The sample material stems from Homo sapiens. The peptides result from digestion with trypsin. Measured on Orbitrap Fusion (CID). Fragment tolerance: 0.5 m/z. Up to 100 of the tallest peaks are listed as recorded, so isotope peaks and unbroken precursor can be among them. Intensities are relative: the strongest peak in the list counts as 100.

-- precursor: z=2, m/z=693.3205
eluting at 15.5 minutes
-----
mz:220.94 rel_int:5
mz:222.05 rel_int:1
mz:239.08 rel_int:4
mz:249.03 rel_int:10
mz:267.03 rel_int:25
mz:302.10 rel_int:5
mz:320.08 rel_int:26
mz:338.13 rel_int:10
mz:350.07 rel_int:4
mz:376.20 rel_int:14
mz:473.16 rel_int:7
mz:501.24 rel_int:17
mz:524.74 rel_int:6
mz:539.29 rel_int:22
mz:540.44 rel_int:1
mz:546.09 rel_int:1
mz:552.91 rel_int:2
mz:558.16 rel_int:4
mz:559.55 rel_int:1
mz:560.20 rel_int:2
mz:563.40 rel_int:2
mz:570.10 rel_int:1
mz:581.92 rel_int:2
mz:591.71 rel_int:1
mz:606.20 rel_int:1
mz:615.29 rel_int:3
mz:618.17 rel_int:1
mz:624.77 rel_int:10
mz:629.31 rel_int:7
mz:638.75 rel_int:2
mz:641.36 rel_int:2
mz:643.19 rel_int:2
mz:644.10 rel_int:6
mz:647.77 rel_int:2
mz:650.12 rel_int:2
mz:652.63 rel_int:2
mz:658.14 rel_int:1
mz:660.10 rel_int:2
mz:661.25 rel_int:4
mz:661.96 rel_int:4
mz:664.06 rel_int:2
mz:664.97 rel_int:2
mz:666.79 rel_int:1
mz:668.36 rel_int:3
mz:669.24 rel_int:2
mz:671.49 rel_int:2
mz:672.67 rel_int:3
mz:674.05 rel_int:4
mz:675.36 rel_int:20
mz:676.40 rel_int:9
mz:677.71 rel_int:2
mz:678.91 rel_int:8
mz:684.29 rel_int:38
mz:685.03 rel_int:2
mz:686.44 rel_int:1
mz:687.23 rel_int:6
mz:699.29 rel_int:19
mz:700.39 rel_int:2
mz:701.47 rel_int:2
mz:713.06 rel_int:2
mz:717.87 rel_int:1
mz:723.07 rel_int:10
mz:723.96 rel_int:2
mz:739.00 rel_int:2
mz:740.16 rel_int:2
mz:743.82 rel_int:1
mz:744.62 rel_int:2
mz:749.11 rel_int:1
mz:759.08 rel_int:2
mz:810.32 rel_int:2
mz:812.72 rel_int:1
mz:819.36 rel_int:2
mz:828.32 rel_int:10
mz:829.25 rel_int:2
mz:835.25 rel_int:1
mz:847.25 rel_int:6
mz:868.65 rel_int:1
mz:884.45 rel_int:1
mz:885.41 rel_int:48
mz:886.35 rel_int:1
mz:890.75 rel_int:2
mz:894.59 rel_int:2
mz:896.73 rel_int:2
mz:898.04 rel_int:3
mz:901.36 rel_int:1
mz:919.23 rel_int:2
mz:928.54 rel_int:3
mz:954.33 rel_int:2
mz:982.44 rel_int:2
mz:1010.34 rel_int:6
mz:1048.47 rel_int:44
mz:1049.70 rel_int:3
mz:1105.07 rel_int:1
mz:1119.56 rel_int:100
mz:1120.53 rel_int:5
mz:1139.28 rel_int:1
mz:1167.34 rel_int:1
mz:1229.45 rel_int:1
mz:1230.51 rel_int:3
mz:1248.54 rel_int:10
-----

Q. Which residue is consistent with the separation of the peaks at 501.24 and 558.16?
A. gap=56.92; residue=glycine (G); residue mass=57.02

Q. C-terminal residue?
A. K, that is, lysine.

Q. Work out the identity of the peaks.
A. a2 239.08; b2-H2O 249.03; b2 267.03; b3-H2O 320.08; b3 338.13; y1 376.20; a4 473.16; b4 501.24; y6++ 524.74; y2 539.29; y2 isotope 540.44; b5 558.16; y8++ 624.77; precursor-H2O++ 684.29; b6 687.23; y3 699.29; y3 isotope 700.39; y4-H2O 810.32; y4 828.32; b7 847.25; y5 885.41; y5 isotope 886.35; b8 1010.34; y6 1048.47; y7 1119.56; y7 isotope 1120.53; y8-H2O 1230.51; y8 1248.54

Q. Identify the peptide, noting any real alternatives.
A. HEAYGEC[+57.0215]YK[+229.1629]
Match confidence: 99%

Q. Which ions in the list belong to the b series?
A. b2, b3, b4, b5, b6, b7 and b8.